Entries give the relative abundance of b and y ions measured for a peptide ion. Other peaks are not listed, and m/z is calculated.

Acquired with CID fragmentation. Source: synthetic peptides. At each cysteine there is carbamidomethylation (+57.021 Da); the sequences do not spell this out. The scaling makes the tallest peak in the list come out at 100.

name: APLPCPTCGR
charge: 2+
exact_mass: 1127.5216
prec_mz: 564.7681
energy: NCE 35
peaks:
  169.097: 3.5  # b2
  175.119: 0.4  # y1
  232.140: 0.4  # y2
  282.181: 12.7  # b3
  295.639: 0.3  # y5²⁺
  375.655: 3.5  # y6²⁺
  379.234: 0.8  # b4
  392.171: 0.7  # y3
  424.181: 100.0  # y7²⁺
  480.723: 43.1  # y8²⁺
  493.219: 0.7  # y4
  529.250: 9.8  # y9²⁺
  539.265: 4.6  # b5
  590.271: 20.7  # y5
  636.317: 0.3  # b6
  737.365: 0.5  # b7
  750.302: 5.1  # y6
  847.355: 85.3  # y7
  897.396: 0.3  # b8
  954.417: 0.6  # b9
  960.439: 7.1  # y8
  1057.492: 0.1  # y9

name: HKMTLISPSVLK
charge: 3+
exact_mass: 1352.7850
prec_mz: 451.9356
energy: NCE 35
peaks:
  147.113: 2.3  # y1
  180.136: 0.3  # y3²⁺
  199.104: 4.9  # b3²⁺
  260.197: 2.6  # y2
  266.161: 3.1  # b2
  272.179: 19.0  # y5²⁺
  306.170: 16.3  # b5²⁺
  315.695: 21.9  # y6²⁺
  359.265: 1.2  # y3
  362.712: 48.9  # b6²⁺
  372.237: 15.9  # y7²⁺
  397.202: 14.4  # b3
  406.228: 18.5  # b7²⁺
  454.755: 0.2  # b8²⁺
  479.303: 0.4  # y9²⁺
  498.249: 4.0  # b4
  498.271: 4.0  # b9²⁺
  543.350: 54.0  # y5
  544.823: 1.1  # y10²⁺
  547.805: 7.4  # b10²⁺
  604.347: 10.4  # b11²⁺
  608.870: 2.9  # y11²⁺
  611.333: 18.9  # b5
  630.382: 100.0  # y6
  724.417: 10.1  # b6
  743.466: 25.4  # y7
  811.449: 5.5  # b7
  856.550: 0.5  # y8
  1094.603: 0.3  # b10

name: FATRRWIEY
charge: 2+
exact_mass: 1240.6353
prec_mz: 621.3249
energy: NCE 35
peaks:
  182.081: 3.3  # y1
  219.113: 3.2  # b2
  311.124: 2.8  # y2
  316.685: 12.4  # b5²⁺
  320.160: 1.3  # b3
  409.725: 14.3  # b6²⁺
  424.208: 0.9  # y3
  461.748: 4.3  # y6²⁺
  466.267: 21.7  # b7²⁺
  476.262: 8.6  # b4
  512.272: 5.9  # y7²⁺
  530.788: 100.0  # b8²⁺
  547.791: 4.9  # y8²⁺
  610.287: 1.6  # y4
  632.363: 7.9  # b5
  766.388: 11.6  # y5
  818.442: 1.5  # b6
  922.489: 0.3  # y6
  931.526: 1.4  # b7
  1023.537: 0.2  # y7
  1060.569: 1.5  # b8
  1094.574: 0.2  # y8

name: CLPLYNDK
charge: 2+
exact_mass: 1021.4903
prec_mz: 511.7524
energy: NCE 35
peaks:
  147.113: 0.1  # y1
  262.140: 0.5  # y2
  270.127: 0.1  # y4²⁺
  274.122: 27.0  # b2
  371.175: 1.0  # b3
  375.195: 7.4  # y6²⁺
  376.183: 3.0  # y3
  431.737: 0.2  # y7²⁺
  484.259: 5.8  # b4
  539.246: 3.8  # y4
  647.322: 1.0  # b5
  652.330: 1.6  # y5
  749.383: 100.0  # y6
  761.365: 0.5  # b6
  862.467: 0.2  # y7
  876.392: 0.7  # b7

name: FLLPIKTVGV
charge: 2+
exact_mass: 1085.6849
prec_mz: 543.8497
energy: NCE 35
peaks:
  175.108: 2.3  # y2
  252.163: 0.1  # y5²⁺
  261.160: 44.8  # b2
  274.176: 0.6  # y3
  308.705: 0.1  # y6²⁺
  357.231: 7.1  # y7²⁺
  374.244: 39.7  # b3
  375.224: 4.6  # y4
  407.265: 0.1  # b7²⁺
  413.773: 29.0  # y8²⁺
  456.799: 0.3  # b8²⁺
  470.315: 0.1  # y9²⁺
  471.297: 0.6  # b4
  485.310: 0.6  # b9²⁺
  503.319: 2.0  # y5
  584.381: 1.3  # b5
  616.403: 1.1  # y6
  713.456: 100.0  # y7
  813.523: 1.2  # b7
  826.540: 24.6  # y8
  912.592: 8.1  # b8
  939.624: 0.2  # y9
  969.613: 1.5  # b9

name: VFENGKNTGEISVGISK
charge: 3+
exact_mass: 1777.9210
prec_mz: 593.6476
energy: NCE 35
peaks:
  174.118: 0.1  # y3²⁺
  234.145: 4.7  # y2
  247.144: 10.3  # b2
  252.163: 0.2  # y5²⁺
  347.229: 1.8  # y3
  352.221: 4.6  # y7²⁺
  376.187: 3.0  # b3
  395.198: 0.8  # b7²⁺
  404.250: 10.0  # y4
  445.253: 1.7  # y9²⁺
  474.233: 4.1  # b9²⁺
  490.230: 3.3  # b4
  495.777: 2.3  # y10²⁺
  503.319: 10.8  # y5
  538.754: 22.4  # b10²⁺
  547.251: 3.5  # b5
  595.296: 0.1  # b11²⁺
  616.846: 5.2  # y12²⁺
  638.812: 7.3  # b12²⁺
  645.357: 8.5  # y13²⁺
  675.346: 3.3  # b6
  688.346: 2.1  # b13²⁺
  702.378: 23.0  # y14²⁺
  703.435: 23.5  # y7
  716.857: 3.7  # b14²⁺
  766.899: 100.0  # y15²⁺
  773.399: 5.2  # b15²⁺
  789.389: 4.1  # b7
  816.915: 2.1  # b16²⁺
  832.477: 7.1  # y8
  840.434: 12.9  # y16²⁺
  889.499: 5.3  # y9
  890.437: 2.6  # b8
  947.458: 1.5  # b9
  990.547: 0.6  # y10
  1076.501: 6.3  # b10
  1104.589: 0.3  # y11
  1189.585: 0.5  # b11
  1232.684: 0.1  # y12

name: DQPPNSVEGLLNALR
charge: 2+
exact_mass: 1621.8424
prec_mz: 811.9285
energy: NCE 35
peaks:
  244.093: 0.5  # b2
  288.203: 0.4  # y2
  341.146: 0.3  # b3
  359.240: 0.6  # y3
  438.198: 0.1  # b4
  443.261: 0.1  # y8²⁺
  473.283: 1.8  # y4
  536.311: 0.1  # y10²⁺
  552.241: 0.5  # b5
  586.367: 2.2  # y5
  639.273: 0.4  # b6
  641.859: 0.3  # y12²⁺
  690.386: 100.0  # y13²⁺
  699.451: 0.6  # y6
  738.342: 1.9  # b7
  754.415: 0.5  # y14²⁺
  756.473: 2.3  # y7
  867.384: 0.9  # b8
  885.515: 4.6  # y8
  924.406: 0.2  # b9
  984.584: 1.3  # y9
  1037.490: 1.2  # b10
  1071.616: 0.9  # y10
  1150.574: 1.1  # b11
  1185.659: 0.9  # y11
  1264.617: 0.4  # b12
  1282.711: 2.0  # y12
  1335.654: 0.3  # b13
  1379.764: 3.4  # y13
  1448.738: 0.6  # b14

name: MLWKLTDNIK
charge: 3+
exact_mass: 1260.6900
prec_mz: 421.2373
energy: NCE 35
peaks:
  147.113: 1.3  # y1
  245.132: 22.9  # b2
  245.137: 22.9  # y4²⁺
  260.197: 0.8  # y2
  280.157: 0.6  # b4²⁺
  295.661: 1.2  # y5²⁺
  336.699: 2.3  # b5²⁺
  352.203: 2.1  # y6²⁺
  374.240: 8.7  # y3
  387.223: 1.8  # b6²⁺
  416.250: 0.1  # y7²⁺
  431.211: 1.0  # b3
  444.736: 1.1  # b7²⁺
  489.267: 6.4  # y4
  509.290: 10.4  # y8²⁺
  559.306: 1.5  # b4
  565.832: 100.0  # y9²⁺
  590.314: 7.3  # y5
  672.390: 1.0  # b5
  703.398: 11.7  # y6
  773.438: 0.1  # b6
  831.493: 2.3  # y7
  888.465: 0.1  # b7
  1002.508: 0.6  # b8